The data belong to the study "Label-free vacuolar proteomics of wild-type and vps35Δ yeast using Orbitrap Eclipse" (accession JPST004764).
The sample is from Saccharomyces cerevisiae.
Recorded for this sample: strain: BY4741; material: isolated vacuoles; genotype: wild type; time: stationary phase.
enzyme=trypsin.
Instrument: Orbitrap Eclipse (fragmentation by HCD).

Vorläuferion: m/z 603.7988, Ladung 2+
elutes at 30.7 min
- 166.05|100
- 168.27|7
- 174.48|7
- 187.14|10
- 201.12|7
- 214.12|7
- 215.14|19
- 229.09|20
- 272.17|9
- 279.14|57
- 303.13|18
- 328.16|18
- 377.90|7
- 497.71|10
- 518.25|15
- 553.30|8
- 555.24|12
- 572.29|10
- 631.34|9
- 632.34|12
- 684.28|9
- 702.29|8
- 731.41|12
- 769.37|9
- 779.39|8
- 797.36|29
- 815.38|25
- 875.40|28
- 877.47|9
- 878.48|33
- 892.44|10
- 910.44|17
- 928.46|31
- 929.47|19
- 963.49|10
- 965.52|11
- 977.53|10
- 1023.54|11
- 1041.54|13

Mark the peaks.
166.05 -> y1, 279.14 -> y2, 877.47 -> y7, 702.29 -> b6, 815.38 -> b7, 928.46 -> b8, 1041.54 -> b9, 215.14 -> y2-CH4SO, 555.24 -> b5-H2O, 684.28 -> b6-H2O, 797.36 -> b7-H2O, 910.44 -> b8-H2O, 1023.54 -> b9-H2O

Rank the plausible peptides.
EAEKDEILLM[+15.9949], probability 99%

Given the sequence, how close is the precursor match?
Computed m/z 603.7998, giving -1.6 ppm error.

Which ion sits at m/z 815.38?
The peak at m/z 815.38 is the ion b7, which here means the first 7 residues (EAEKDEI), charge 1+.

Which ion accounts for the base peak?
Identity of m/z 166.05: y1 - the last residue (M), charge 1+.